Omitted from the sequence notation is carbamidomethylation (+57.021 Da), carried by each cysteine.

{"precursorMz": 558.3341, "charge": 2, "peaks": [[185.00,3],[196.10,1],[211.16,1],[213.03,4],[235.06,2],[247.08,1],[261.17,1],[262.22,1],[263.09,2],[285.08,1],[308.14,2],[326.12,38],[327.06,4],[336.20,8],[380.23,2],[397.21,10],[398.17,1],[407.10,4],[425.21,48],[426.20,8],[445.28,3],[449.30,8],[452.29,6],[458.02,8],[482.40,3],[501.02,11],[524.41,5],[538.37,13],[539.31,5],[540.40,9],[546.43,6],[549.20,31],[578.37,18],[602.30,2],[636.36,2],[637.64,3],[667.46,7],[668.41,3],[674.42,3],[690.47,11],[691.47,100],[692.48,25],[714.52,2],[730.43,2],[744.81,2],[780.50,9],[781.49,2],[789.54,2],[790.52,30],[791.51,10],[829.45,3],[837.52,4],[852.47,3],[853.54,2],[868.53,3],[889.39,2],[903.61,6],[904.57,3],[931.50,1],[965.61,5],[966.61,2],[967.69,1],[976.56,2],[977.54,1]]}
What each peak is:
* 336.20 = y3
* 449.30 = y4
* 578.37 = y5
* 691.47 = y6
* 790.52 = y7
* 903.61 = y8
* 452.29 = y8 2+
* 501.02 = y9 2+
* 213.03 = b2
* 326.12 = b3
* 425.21 = b4
* 538.37 = b5
* 667.46 = b6
* 780.50 = b7
* 837.52 = b8
* 965.61 = b9
* 674.42 = y6-NH3
* 308.14 = b3-H2O
* 397.21 = a4
* 549.20 = precursor-H2O 2+
* 426.20 = b4 iso1
* 539.31 = b5 iso1
* 668.41 = b6 iso1
* 692.48 = y6 iso1
* 781.49 = b7 iso1
* 791.51 = y7 iso1
* 904.57 = y8 iso1
* 966.61 = b9 iso1
Rank 1: DPLVIELGQK(+4)
Confidence: 99%
Mods: a SILAC label on K10
Chemical formula: C50H82[2H]4N12O16
Error: +0.1 ppm
Explained intensity: 80%
Cleavages seen: 9 of 9
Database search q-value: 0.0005
Protein match: Peptidyl-prolyl cis-trans isomerase FKBP11 (FKBP11, Q9NYL4)
Residues: 81-90
Organism: Homo sapiens
Observed mass: 1114.654 Da
Stretches of unproven order: none

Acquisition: Taxon: Homo sapiens. Sample conditions: strain: Flp-In T-REx 293; material: cells; time: 3 h induction. Digested with trypsin. The experiment used LTQ Orbitrap Elite as its mass spectrometer. Expect fragment mass errors of up to 0.5 m/z.